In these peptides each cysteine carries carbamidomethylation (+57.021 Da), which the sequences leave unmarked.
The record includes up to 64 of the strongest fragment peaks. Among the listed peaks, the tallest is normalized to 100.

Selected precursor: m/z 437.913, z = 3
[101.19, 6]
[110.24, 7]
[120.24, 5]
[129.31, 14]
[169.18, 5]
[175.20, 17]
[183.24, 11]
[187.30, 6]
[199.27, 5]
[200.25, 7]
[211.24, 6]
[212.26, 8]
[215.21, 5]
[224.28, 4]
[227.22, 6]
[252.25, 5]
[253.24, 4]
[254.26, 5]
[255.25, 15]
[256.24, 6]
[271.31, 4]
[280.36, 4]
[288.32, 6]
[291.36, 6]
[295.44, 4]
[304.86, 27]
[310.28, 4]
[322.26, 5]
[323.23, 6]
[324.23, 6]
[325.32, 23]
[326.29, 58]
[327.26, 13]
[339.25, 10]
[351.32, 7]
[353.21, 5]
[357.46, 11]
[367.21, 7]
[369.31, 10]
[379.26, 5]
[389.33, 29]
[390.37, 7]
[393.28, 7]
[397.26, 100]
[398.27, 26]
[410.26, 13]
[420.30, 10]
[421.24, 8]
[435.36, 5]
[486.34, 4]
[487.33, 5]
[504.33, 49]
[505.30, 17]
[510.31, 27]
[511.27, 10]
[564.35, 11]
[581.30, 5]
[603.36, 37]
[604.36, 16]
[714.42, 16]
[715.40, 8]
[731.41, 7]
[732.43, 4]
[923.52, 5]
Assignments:
175.20  y(1)
227.22  a(2)
255.25  b(2)
288.32  y(2)
291.36  b(6)^2
326.29  b(3)
357.46  y(6)-18^2
369.31  a(4)
379.26  b(4)-18
389.33  y(3)
390.37  y(3)+i
397.26  b(4)
398.27  b(4)+i
486.34  y(4)-18
487.33  y(4)-17
504.33  y(4)
505.30  y(4)+i
510.31  b(5)
511.27  b(5)+i
581.30  b(6)
603.36  y(5)
604.36  y(5)+i
714.42  y(6)-17
715.40  y(6)-17+i
731.41  y(6)
923.52  b(9)
Proposed sequence: [Delta:H(2)C(2)]-IDAALAQVDTLR (confidence 90%)
PTMs: an acetaldehyde adduct on the N-terminus | Backbone bonds with an ion: 10 of 11 | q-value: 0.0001 | Order taken from the database: I1-D2

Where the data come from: Conditions of this sample: organism: Salmonella enterica serovar Typhimurium; material: cells; medium: M9CA medium with glucose. The protease here was trypsin. The peptides were measured on Orbitrap Fusion Lumos. Fragment tolerance: 0.5 m/z.